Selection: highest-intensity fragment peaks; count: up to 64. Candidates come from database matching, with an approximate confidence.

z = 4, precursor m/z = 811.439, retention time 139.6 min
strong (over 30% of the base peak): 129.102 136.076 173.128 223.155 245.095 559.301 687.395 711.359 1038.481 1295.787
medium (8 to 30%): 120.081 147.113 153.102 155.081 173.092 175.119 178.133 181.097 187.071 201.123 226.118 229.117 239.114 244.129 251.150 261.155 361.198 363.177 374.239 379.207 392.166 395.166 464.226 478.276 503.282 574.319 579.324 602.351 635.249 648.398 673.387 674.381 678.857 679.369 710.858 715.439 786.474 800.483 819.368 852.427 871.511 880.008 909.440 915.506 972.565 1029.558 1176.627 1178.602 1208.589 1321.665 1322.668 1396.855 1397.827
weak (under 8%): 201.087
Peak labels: 136.076 immonium Y, 155.081 internal-PG, 173.092 internal-TA, 175.119 y1, 187.071 internal-EG, 223.155 a2, 226.118 internal-PQ, 239.114 internal-HT, 251.150 b2, 361.198 b3-H2O, 363.177 internal-PQH, 379.207 b3, 464.226 internal-PQHT, 478.276 b4, 559.301 y5, 579.324 b5, 648.398 y12 2+, 687.395 y6, 800.483 y7, 852.427 b8, 871.511 y8, 880.008 y16 2+, 909.440 b9, 972.565 y9, 1038.481 b10, 1208.589 b12, 1295.787 y12, 1321.665 b13, 1322.668 b13 iso1
Leading candidate: HIQVTGSEGELGIYPQHTPLLTAIKPGMVR
Chance of being right: 0.99
Elemental formula: C145H236N40O42S
Monoisotopic mass: 3241.7282 Da
Source protein: ATP synthase epsilon chain (atpC, B4F0E8)
Position in protein: 24-53
Protein's organism: Proteus mirabilis
Observed mass: 3241.727 Da
Probable co-eluting peptide: TVPM[Oxidation]FNEALVELNK (2+), giving 147.113 y1, 201.123 b2, 261.155 y2, 374.239 y3, 503.282 y4, 602.351 y5, 715.439 y6, 786.474 y7, 1029.558 y9, 1176.627 y10

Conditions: Species listed for the study: Candida albicans and Proteus mirabilis HI4320. Pellets were bead-beaten in SDS lysis buffer; supernatants were concentrated on C4 SPE. Proteins were reduced, alkylated, acetone-precipitated and digested with trypsin/LysC. Nano-LC on a 50 cm C18 column, positive ESI, Q Exactive HF data-dependent Top15 HCD, label-free. Recorded for this sample: strain: HI4320; medium: KBM cell culture medium; treatment: none (unconditioned medium); time: 5 h. Enzyme: trypsin. The data come from Q Exactive HF.